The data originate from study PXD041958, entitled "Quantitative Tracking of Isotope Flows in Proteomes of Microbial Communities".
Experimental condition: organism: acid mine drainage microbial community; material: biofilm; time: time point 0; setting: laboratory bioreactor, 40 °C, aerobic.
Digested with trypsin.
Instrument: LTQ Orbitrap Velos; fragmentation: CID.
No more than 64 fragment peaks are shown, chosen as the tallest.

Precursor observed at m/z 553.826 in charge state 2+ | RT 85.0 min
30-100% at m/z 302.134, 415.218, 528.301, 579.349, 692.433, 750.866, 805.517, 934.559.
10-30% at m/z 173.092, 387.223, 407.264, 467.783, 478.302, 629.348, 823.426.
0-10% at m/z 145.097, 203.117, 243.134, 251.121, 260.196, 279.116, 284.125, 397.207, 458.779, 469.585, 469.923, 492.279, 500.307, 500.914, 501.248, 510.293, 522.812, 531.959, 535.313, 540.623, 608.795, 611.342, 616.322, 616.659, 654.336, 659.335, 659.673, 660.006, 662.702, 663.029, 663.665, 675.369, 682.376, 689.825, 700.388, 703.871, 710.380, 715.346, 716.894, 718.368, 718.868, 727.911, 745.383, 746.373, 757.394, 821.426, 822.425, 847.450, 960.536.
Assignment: TAEIITAFLK (prob. 99%)
Calculated mass: 1105.6383 Da | Backbone bonds with an ion: 8 of 9 | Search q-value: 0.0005 | Observed mass: 1105.637 Da | Stretches of unproven order: T1-A2
Fragment ions: 260.20 [y2 +LK]; 407.26 [y3 +F]; 478.30 [y4 +A]; 579.35 [y5 +T]; 692.43 [y6 +I]; 805.52 [y7 +I]; 934.56 [y8 +E]; 467.78 [y8++]; 173.09 [b2 +TA]; 302.13 [b3 +E]; 415.22 [b4 +I]; 528.30 [b5 +I]; 629.35 [b6 +T]; 700.39 [b7 +A]; 847.45 [b8 +F]; 960.54 [b9 +L]; 458.78 [y8-H2O++]; 284.13 [b3-H2O]; 397.21 [b4-H2O]; 510.29 [b5-H2O]; 611.34 [b6-H2O]; 682.38 [b7-H2O]; 145.10 [a2]; 387.22 [a4]; 500.31 [a5]; 243.13 [int EI]